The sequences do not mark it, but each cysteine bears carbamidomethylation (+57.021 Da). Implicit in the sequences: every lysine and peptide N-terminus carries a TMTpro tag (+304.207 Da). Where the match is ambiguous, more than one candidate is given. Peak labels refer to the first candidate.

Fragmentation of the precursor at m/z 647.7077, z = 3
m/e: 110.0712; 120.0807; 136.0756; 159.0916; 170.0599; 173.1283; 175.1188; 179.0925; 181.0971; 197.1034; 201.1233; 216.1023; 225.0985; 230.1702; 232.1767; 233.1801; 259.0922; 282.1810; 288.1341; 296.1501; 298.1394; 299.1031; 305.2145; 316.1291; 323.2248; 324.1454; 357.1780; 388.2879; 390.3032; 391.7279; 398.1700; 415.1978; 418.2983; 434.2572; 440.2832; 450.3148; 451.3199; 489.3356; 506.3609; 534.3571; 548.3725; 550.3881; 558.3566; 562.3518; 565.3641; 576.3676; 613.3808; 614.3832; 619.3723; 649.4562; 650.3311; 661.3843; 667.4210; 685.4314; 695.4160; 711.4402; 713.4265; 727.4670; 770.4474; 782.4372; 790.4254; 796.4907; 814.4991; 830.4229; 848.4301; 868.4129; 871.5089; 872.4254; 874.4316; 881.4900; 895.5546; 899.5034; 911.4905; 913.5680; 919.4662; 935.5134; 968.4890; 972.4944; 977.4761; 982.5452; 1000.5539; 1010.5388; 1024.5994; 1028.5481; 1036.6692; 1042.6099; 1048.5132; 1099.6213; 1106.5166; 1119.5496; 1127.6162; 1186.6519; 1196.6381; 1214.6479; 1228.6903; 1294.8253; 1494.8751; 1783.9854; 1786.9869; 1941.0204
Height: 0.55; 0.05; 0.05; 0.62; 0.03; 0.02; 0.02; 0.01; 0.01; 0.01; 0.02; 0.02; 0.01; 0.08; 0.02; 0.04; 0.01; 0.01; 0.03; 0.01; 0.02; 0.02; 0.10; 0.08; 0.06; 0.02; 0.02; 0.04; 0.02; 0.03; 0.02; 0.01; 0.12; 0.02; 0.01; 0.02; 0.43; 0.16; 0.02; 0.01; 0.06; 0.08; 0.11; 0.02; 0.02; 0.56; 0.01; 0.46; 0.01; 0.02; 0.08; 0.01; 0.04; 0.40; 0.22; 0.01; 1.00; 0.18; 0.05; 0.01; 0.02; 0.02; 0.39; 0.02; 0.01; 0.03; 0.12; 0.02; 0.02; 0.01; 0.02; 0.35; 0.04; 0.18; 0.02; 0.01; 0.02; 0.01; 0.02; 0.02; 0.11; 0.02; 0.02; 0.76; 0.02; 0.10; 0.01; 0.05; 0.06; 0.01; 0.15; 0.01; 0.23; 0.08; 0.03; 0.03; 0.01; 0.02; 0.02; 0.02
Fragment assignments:
451.3199 → y1
614.3832 → y2
727.4670 → y3
814.4991 → y4
913.5680 → y5
1042.6099 → y6
1228.6903 → y7
418.2983 → b1
489.3356 → b2
576.3676 → b3
713.4265 → b4
899.5034 → b5
1028.5481 → b6
1127.6162 → b7
1214.6479 → b8
796.4907 → y4-H2O
895.5546 → y5-H2O
1024.5994 → y6-H2O
558.3566 → b3-H2O
695.4160 → b4-H2O
881.4900 → b5-H2O
1010.5388 → b6-H2O
1196.6381 → b8-H2O
390.3032 → a1
548.3725 → a3
685.4314 → a4
871.5089 → a5
1000.5539 → a6
1099.6213 → a7
1186.6519 → a8
173.1283 → int(SL-CO)
197.1034 → int(SH-CO)
201.1233 → int(SL)
225.0985 → int(SH)
288.1341 → int(WE-CO)
296.1501 → int(HW-CO)
316.1291 → int(WE)
324.1454 → int(HW)
415.1978 → int(WEV)
110.0712 → imm. H
136.0756 → imm. Y
159.0916 → imm. W
305.2145 → whole tag
Match: LASHWEVSLYK
Match confidence: 99%
Modifications: only the fixed ones | Chemical formula: C79[13C]14H143N17[15N]4O23 | Precursor mass error: -0.2 ppm | Precursor neutral mass: 1940.101 Da

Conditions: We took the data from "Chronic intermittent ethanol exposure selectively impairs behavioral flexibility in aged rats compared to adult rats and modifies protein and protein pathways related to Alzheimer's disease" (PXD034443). In terms of species, the sample is from Rattus norvegicus. Proteolysis: trypsin. The data come from Q Exactive HF.